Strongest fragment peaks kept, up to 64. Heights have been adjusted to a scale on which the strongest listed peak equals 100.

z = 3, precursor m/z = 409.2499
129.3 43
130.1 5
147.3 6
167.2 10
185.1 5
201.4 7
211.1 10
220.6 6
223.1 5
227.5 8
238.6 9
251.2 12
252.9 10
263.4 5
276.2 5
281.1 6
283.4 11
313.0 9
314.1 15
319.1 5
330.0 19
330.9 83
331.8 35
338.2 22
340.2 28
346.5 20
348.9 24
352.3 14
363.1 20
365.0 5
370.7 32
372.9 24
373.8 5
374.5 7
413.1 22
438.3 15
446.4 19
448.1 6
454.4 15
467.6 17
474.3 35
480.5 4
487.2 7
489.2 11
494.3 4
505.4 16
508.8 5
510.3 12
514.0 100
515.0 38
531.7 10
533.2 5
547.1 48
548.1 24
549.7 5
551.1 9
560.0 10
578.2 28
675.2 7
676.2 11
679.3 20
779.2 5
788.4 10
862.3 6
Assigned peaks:
| m/z | ion |
|---|---|
| 167.2 | y3++ |
| 446.4 | y4 |
| 547.1 | y5 |
| 675.2 | y6 |
| 338.2 | y6++ |
| 788.4 | y7 |
| 514.0 | y9++ |
| 578.2 | y10++ |
| 438.3 | b4 |
| 551.1 | b5 |
| 679.3 | b6 |
| 340.2 | b6++ |
| 533.2 | b5-H2O |
Ranking:
1. AKTHLKTLGEK: 99%
Modified residues: none
Calculated mass: 1224.7190 Da
Precursor error: +7.2 ppm
Bonds covered: 7 of 10
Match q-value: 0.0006
Protein match: Apolipoprotein A-I (Apoa1, Q00623)
Location: 217-227
Protein's organism: Mus musculus

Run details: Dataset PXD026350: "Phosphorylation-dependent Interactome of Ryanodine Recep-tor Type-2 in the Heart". The sample derives from Mus musculus. The sample: material: heart ventricle lysate. Enzymatic digestion was performed using trypsin. Run on LTQ Orbitrap Discovery, fragmented with CID. Expect fragment mass errors of up to 0.5 m/z.